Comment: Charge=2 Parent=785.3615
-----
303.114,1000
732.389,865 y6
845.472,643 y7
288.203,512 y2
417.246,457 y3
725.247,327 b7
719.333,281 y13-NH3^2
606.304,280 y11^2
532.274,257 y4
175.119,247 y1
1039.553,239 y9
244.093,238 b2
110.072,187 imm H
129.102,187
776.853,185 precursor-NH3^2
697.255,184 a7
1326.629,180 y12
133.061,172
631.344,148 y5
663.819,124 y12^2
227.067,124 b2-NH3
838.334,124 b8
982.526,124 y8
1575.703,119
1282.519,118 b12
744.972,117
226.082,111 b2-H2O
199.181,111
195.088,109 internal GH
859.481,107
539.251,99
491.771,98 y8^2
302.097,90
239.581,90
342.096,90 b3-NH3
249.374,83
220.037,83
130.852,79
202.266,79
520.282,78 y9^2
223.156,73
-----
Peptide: DQDGDGHITVDELR [99%]
PTMs: none; Elemental formula: C63H100N20O27; Theoretical neutral mass: 1568.7067 Da; Intensity explained: 72%; From protein: Calmodulin-like protein 5 (CALML5, Q9NZT1); Species: Homo sapiens; Stretches of unproven order: D1-Q2, G4-D5

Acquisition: Biological source: Homo sapiens. Conditions of this sample: material: buccal epithelial cells; clinical group: schizophrenia. The proteins underwent trypsin digestion. Instrument used: Q Exactive HF-X. Fragmentation used: HCD.